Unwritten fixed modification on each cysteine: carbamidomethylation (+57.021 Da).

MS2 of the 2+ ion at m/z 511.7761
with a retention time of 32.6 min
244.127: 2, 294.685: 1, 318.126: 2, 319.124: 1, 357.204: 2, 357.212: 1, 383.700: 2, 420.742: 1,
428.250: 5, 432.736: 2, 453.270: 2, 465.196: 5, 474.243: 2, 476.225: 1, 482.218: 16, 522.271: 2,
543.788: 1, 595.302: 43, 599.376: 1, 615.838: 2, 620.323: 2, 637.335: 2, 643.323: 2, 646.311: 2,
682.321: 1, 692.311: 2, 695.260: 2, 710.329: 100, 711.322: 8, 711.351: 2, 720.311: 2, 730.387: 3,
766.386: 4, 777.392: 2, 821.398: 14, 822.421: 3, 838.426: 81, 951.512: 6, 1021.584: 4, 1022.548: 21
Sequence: ALKDIFCR, 99%
Precursor mass error: -0.2 ppm
Share of listed intensity explained: 83%
Bond coverage: 5 of 7
Protein match: Isoleucine--tRNA ligase (ileS, A0A3M7TE46)
Observed mass: 1021.538 Da
Residues whose order the peaks leave open: F6-R8
Assignments:
* 482.218 = y(3) +FCR
* 595.302 = y(4) +I
* 710.329 = y(5) +D
* 838.426 = y(6) +K
* 951.512 = y(7) +L
* 428.250 = b(4)
* 318.126 = y(2)-NH3
* 465.196 = y(3)-NH3
* 821.398 = y(6)-NH3
* 1022.548 = parent
* 244.127 = internal KD
* 357.212 = internal LKD

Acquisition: Sample origin: Chryseobacterium nematophagum. Conditions of this sample: material: culture supernatant (secreted proteins); time: overnight culture; extract: TCA precipitation. Protease used: trypsin. The data come from timsTOF HT.